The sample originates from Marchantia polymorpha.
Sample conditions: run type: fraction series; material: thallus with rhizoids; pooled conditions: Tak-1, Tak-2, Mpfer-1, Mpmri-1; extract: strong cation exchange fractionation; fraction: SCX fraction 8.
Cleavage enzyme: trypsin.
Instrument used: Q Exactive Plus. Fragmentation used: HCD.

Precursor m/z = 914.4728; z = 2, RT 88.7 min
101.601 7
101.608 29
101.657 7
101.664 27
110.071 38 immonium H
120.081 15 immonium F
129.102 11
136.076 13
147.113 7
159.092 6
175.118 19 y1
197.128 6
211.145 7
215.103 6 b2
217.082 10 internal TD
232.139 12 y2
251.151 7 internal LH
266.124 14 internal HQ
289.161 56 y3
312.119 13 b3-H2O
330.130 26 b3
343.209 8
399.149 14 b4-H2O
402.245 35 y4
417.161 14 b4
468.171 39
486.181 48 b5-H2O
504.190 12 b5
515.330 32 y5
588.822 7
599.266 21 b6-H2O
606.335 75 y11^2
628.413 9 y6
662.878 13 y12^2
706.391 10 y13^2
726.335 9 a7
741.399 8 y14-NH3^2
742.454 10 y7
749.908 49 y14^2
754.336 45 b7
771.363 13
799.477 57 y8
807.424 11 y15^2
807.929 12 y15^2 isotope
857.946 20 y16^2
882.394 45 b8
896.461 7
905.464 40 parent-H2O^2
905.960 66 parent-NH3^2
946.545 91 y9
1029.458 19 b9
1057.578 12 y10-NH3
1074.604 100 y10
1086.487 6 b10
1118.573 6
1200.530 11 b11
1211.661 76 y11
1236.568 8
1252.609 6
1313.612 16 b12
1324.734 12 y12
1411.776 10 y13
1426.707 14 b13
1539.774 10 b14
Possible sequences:
1) [+42.0106]-ATDSSLHQFGNILLGGR: 99%
PTMs: acetylation on the N-terminus
Precursor error: +1.9 ppm
Share of listed intensity explained: 85%
Protein match: FACT complex subunit SSRP1 (AXG93_2818s1100, A0A176VYG2)
Species: Marchantia polymorpha
Order not shown by the fragments: none